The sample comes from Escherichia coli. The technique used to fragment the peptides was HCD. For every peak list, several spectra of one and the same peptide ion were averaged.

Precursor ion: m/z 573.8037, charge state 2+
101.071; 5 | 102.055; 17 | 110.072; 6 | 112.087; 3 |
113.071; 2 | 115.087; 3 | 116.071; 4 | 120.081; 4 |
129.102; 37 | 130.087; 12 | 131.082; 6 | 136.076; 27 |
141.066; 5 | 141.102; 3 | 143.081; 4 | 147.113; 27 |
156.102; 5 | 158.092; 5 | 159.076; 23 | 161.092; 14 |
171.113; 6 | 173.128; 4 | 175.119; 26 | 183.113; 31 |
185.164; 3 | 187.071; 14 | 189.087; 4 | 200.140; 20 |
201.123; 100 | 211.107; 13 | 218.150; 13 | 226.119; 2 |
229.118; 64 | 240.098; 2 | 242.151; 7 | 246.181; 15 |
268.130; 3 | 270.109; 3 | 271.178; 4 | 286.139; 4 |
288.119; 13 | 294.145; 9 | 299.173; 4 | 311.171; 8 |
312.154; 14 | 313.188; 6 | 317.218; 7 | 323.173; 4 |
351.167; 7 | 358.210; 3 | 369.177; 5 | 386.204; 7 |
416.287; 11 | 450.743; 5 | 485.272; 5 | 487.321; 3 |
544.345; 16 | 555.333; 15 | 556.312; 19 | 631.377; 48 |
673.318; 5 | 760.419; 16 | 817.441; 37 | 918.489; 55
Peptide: EVTGESGAGLVK - confident, 99%
PTMs: none | Calculated mass: 1145.5928 Da | Bonds covered: 9 of 11 | Source protein: Nucleoid-associated protein YbaB (ybaB, P0A8B5) | Position in protein: 32-43 | Residues the ladder does not order: E1-V2, G9-L10
Explained peaks:
ion	m/z
a2	201.123
b2	229.118
y10	918.489
y7	631.377
y1-H2O	129.102
y9	817.441
y1	147.113
int. TG	159.076
a1	102.055
y8	760.419
y6	544.345
y2	246.181
int. GE	187.071
b3-H2O	312.154
int. TGE	288.119
b2-H2O	211.107
y1-NH3	130.087
y4	416.287
int. AGL	242.151
int. TG-CO	131.082
int. GL	171.113
b4-H2O	369.177
y10-H2O^2	450.743
int. TG-H2O	141.066
int. GAGL	299.173
y5	487.321
int. TGE-H2O	270.109